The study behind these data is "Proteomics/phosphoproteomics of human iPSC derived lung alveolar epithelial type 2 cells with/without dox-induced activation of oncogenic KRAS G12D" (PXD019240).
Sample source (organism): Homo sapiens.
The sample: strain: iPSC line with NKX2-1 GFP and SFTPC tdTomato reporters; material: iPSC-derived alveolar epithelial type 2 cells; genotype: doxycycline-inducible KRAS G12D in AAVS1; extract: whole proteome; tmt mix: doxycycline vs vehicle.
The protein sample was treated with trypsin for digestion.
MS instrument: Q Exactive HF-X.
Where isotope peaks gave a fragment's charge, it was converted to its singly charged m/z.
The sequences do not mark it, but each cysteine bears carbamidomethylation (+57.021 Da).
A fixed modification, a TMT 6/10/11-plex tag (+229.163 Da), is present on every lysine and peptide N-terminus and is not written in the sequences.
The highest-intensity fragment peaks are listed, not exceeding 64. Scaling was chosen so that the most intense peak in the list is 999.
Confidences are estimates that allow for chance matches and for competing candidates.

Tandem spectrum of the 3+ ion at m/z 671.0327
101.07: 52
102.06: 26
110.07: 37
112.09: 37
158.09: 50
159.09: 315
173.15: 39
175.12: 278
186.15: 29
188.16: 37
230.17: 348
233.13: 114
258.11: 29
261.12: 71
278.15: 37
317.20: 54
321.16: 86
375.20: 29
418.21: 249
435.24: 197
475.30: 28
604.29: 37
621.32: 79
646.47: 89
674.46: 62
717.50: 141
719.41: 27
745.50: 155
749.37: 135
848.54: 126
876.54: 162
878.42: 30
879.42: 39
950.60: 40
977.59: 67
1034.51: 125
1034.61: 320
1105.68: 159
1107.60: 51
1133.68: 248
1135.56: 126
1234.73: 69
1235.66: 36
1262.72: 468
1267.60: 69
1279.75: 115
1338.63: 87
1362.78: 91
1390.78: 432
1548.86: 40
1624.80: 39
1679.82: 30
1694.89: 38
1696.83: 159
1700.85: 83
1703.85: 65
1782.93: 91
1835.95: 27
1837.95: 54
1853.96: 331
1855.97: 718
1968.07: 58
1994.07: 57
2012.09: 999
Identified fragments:
  101.07 Q immonium
  102.06 E immonium
  112.09 R-NH3 immonium
  158.09 y1-NH3
  159.09 W immonium
  175.12 y1
  230.17 whole tag
  233.13 internal PY-CO
  258.11 internal EQ
  261.12 internal PY
  317.20 b1
  321.16 y2-NH3
  418.21 y3-NH3
  435.24 y3
  604.29 y4-NH3
  621.32 y4
  646.47 a2
  674.46 b2
  717.50 a3
  745.50 b3
  749.37 y5
  848.54 a4
  876.54 b4
  878.42 y6
  977.59 b5
  1034.51 y8
  1034.61 b6
  1105.68 a7
  1133.68 b7
  1135.56 y9
  1234.73 a8
  1262.72 b8
  1362.78 a9
  1390.78 b9
  1694.89 y12
Proposed peptide: SKAMTGVEQWPYR
Assignment confidence: 99%
Also possible: nothing close
Mods: only the fixed ones
Molecular formula: C85[13C]8H145N21[15N]2O24S
Calculated monoisotopic mass: 2010.0763 Da
Precursor mass error: +0.0 ppm
Bond coverage: 11 of 12
Taxon: Homo sapiens
Precursor neutral mass: 2010.076 Da
Residues the ladder does not order: P11-Y12